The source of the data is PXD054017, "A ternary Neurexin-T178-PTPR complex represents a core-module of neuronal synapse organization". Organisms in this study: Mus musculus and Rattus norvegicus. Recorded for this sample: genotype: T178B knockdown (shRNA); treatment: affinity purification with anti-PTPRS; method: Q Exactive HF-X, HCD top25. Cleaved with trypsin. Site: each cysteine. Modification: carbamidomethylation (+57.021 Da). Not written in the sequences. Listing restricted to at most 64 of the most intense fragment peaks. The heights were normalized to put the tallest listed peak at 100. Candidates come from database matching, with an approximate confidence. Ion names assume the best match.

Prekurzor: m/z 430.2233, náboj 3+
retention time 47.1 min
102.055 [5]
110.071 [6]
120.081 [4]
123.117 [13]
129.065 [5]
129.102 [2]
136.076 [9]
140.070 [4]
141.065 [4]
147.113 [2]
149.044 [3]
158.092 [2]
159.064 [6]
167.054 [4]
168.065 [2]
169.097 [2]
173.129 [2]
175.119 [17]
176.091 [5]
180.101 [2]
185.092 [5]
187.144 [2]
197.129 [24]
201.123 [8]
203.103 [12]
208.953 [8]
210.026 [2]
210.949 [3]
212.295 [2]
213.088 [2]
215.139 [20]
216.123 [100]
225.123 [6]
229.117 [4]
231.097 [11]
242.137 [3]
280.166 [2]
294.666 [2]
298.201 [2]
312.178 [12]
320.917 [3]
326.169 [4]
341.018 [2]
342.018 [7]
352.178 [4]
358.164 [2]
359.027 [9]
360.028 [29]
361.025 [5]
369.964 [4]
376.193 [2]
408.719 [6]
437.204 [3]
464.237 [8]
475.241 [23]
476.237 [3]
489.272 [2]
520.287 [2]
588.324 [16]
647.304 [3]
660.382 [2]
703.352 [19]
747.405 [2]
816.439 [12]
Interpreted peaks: y1+ +R (175.12), y2+ +H (312.18), y3+ +Y (475.24), y4+ +I (588.32), y4++ (294.67), y5+ +D (703.35), y5++ (352.18), y6+ +L (816.44), y6++ (408.72), y1-NH3+ (158.09), y7-H2O++ (464.24), b2-H2O+ (225.12), b3-H2O+ (326.17), a1+ (102.06), a2+ (215.14), int(ELD) (358.16), Imm-H (110.07), Imm-Y (136.08)
Matches:
1) ELTELDIYHR | secure
PTMs: none | Molecular formula: C57H89N15O19 | Error: +1.7 ppm | Bond coverage: 6 of 9 | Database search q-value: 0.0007 | Neutral mass: 1287.648 Da | Order not fixed by the main ion series: E1-E4